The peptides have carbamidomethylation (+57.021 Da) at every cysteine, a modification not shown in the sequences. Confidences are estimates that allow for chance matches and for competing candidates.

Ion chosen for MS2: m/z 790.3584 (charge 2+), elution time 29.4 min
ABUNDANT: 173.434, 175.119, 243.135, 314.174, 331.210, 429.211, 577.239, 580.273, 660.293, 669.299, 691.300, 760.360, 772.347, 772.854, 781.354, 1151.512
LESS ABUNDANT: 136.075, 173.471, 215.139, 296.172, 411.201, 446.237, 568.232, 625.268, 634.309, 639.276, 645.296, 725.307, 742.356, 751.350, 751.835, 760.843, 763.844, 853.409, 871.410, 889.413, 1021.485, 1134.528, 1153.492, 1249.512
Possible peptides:
1) LEALPEEQWDGVR, carrying a calcium ion in place of two protons (+37.947 Da) at an undetermined site | 90%
Species: Fusobacterium nucleatum
Annotation:
| m/z | ion |
|---|---|
| 175.12 | y1+ |
| 215.14 | a2+ |
| 243.14 | b2+ |
| 314.17 | b3+ |
| 331.21 | y3+ |
| 429.21 | y4-NH3+ |
| 446.24 | y4+ |
| 568.23 | y9-H2O++ |
| 577.24 | y9++ |
| 625.27 | y10-NH3++ |
| 660.29 | y11-H2O++ |
| 669.30 | y11++ |
| 691.30 | b6+ |
| 725.31 | y12-NH3++ |
| 742.36 | y6-H2O+ |
| 760.36 | y6+ |
| 781.35 | p-H2O++ |
| 871.41 | y7-H2O+ |
| 889.41 | y7+ |
| 1249.51 | b10+ |

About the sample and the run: Organism of origin: Fusobacterium nucleatum subsp. nucleatum ATCC 23726. The sample: strain: ATCC 23726. The digest was prepared with trypsin. The mass spectrometer used was Orbitrap Fusion, with HCD as the fragmentation method.